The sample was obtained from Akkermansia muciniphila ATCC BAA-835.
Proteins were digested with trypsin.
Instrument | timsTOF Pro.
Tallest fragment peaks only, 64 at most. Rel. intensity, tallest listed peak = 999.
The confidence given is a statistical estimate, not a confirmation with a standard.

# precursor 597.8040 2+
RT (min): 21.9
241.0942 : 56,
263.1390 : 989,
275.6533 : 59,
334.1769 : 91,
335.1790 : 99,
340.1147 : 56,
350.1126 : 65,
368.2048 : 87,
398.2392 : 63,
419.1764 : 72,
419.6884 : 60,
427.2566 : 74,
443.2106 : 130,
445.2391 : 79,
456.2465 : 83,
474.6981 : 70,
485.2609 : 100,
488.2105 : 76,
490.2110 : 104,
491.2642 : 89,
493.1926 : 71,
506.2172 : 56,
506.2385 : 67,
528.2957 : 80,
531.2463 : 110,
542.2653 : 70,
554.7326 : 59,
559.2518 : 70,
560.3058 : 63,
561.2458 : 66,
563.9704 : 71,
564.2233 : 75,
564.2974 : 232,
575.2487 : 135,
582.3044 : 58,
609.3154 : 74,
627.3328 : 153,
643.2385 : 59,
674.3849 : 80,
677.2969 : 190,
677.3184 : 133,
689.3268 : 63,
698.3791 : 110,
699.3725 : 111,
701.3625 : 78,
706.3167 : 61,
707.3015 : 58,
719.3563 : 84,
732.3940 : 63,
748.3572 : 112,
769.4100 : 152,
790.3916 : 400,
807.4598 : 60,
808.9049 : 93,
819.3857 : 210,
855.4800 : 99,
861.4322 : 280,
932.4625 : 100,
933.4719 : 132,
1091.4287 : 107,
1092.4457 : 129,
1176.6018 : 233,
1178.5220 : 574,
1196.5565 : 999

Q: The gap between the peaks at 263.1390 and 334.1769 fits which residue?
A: A difference of 71.0379 is observed; it matches alanine (A), residue mass 71.0371.

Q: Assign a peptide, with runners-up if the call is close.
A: LLEEAYAAAPF, 99%

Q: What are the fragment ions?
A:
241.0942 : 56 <none>,
263.1390 : 989 <y2>,
275.6533 : 59 <none>,
334.1769 : 91 <y3>,
335.1790 : 99 <none>,
340.1147 : 56 <none>,
350.1126 : 65 <none>,
368.2048 : 87 <none>,
398.2392 : 63 <none>,
419.1764 : 72 <none>,
419.6884 : 60 <none>,
427.2566 : 74 <none>,
443.2106 : 130 <LEEA internal>,
445.2391 : 79 <none>,
456.2465 : 83 <none>,
474.6981 : 70 <none>,
485.2609 : 100 <b4>,
488.2105 : 76 <none>,
490.2110 : 104 <none>,
491.2642 : 89 <none>,
493.1926 : 71 <EEAY internal>,
506.2172 : 56 <none>,
506.2385 : 67 <none>,
528.2957 : 80 <none>,
531.2463 : 110 <none>,
542.2653 : 70 <none>,
554.7326 : 59 <none>,
559.2518 : 70 <none>,
560.3058 : 63 <none>,
561.2458 : 66 <none>,
563.9704 : 71 <none>,
564.2233 : 75 <none>,
564.2974 : 232 <none>,
575.2487 : 135 <none>,
582.3044 : 58 <none>,
609.3154 : 74 <none>,
627.3328 : 153 <none>,
643.2385 : 59 <none>,
674.3849 : 80 <none>,
677.2969 : 190 <none>,
677.3184 : 133 <none>,
689.3268 : 63 <none>,
698.3791 : 110 <none>,
699.3725 : 111 <none>,
701.3625 : 78 <b6-H2O>,
706.3167 : 61 <none>,
707.3015 : 58 <none>,
719.3563 : 84 <b6>,
732.3940 : 63 <none>,
748.3572 : 112 <none>,
769.4100 : 152 <none>,
790.3916 : 400 <b7>,
807.4598 : 60 <none>,
808.9049 : 93 <none>,
819.3857 : 210 <none>,
855.4800 : 99 <none>,
861.4322 : 280 <b8>,
932.4625 : 100 <b9>,
933.4719 : 132 <none>,
1091.4287 : 107 <none>,
1092.4457 : 129 <none>,
1176.6018 : 233 <none>,
1178.5220 : 574 <none>,
1196.5565 : 999 <none>

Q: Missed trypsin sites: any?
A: It has none.

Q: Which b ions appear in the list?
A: b4, b6, b7, b8 and b9.

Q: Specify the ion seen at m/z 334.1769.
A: m/z 334.1769 corresponds to y3, i.e. the last 3 residues (APF), charge 1+.